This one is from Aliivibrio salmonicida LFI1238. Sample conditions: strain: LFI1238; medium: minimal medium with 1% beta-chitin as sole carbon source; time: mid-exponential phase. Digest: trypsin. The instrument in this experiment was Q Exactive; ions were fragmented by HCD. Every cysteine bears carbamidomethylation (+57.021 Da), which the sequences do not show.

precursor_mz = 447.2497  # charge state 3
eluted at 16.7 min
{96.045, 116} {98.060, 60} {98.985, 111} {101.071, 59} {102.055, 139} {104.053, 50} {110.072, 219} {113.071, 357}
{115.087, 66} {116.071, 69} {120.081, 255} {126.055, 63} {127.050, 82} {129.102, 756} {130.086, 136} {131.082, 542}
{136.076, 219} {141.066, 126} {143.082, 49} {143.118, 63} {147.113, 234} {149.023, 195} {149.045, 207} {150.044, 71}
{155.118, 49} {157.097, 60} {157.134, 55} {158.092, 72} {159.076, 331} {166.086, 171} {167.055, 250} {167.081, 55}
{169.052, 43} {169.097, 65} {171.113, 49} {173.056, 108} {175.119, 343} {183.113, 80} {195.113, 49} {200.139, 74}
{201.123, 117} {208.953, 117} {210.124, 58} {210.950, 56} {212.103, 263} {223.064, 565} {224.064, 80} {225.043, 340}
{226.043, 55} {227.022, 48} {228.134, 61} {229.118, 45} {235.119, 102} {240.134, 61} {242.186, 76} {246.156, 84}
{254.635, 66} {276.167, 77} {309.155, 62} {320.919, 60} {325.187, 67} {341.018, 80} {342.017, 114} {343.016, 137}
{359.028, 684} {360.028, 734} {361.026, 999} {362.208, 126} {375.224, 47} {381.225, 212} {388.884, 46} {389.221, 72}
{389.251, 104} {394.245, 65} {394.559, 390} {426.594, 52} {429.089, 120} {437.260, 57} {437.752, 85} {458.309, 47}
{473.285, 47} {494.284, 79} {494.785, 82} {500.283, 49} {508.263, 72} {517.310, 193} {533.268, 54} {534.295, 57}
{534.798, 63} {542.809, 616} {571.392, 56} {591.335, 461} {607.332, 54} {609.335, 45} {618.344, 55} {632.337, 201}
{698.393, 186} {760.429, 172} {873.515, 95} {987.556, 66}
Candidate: GTPPNLKDQLTR [confident]
Chemical formula: C57H98N18O19; Theoretical neutral mass: 1338.7256 Da; Error: +1.3 ppm; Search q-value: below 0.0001; Source protein: Nucleoid-associated protein VSAL_I1059 (VSAL_I1059, B6EIV0); Position in protein: 320-331; Species: Aliivibrio salmonicida; Measured neutral mass: 1338.727 Da; Order not shown by the fragments: G1-T2
Peak labels: y_1 +R at 175.12; y_2 +T at 276.17; y_3 +L at 389.25; y_4 +Q at 517.31; y_5 +D at 632.34; y_6 +K at 760.43; y_7 +L at 873.52; y_7++ at 437.26; y_8 +N at 987.56; y_8++ at 494.28; y_9++ +P at 542.81; y_9+++ at 362.21; y_10++ +P at 591.34; y_10+++ at 394.56; b_2 +GT at 159.08; y_1-NH3 at 158.09; y_4-NH3 at 500.28; y_9-NH3++ at 534.30; b_2-H2O at 141.07; a_2 at 131.08; a_3 at 228.13; internal-PPN at 309.16; internal-PNL at 325.19; Imm-Q at 101.07; y_8++ M+1 at 494.79; y_9-NH3++ M+1 at 534.80